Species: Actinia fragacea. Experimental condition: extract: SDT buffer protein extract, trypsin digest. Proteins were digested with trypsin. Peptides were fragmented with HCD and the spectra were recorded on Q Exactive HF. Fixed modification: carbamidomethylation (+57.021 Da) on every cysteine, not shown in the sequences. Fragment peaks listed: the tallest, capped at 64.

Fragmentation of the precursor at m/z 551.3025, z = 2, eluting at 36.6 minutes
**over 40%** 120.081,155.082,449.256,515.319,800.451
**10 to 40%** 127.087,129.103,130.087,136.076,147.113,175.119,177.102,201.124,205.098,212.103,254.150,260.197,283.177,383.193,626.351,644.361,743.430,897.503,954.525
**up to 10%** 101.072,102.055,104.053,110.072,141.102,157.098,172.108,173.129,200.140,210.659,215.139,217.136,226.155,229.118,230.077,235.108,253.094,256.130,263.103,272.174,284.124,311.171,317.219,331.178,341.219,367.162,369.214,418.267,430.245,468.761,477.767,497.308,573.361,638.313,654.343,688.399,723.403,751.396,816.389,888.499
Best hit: FGPGVEPTGLK
Conf.: very high, 99%
Modified residues: none; Molecular formula: C51H80N12O15; Calculated mass: 1100.5866 Da; Precursor error: +3.5 ppm; Bonds covered: 10 of 10; Measured neutral mass: 1100.590 Da; Order not fixed by the main ion series: none
Fragment matches: 449.256 = y(9)^2 | 800.451 = y(8) | 120.081 = F immonium | 515.319 = y(5) | 155.082 = internal-GP | 129.103 = y(1)-H2O | 644.361 = y(6) | 147.113 = y(1) | 127.087 = internal-GP-CO | 743.430 = y(7) | 626.351 = y(6)-H2O | 897.503 = y(9) | 130.087 = y(1)-NH3 | 954.525 = y(10) | 177.102 = a(2) | 201.124 = internal-VE-CO | 383.193 = internal-PGVE | 260.197 = y(2) | 254.150 = internal-PGV | 205.098 = b(2) | 212.103 = internal-GPG | 317.219 = y(3) | 477.767 = y(10)^2 | 369.214 = internal-PTGL | 102.055 = E immonium | 229.118 = internal-VE | 157.098 = internal-GV | 311.171 = internal-GPGV | 418.267 = y(4) | 256.130 = internal-PTG | 497.308 = y(5)-H2O | 468.761 = y(10)-H2O^2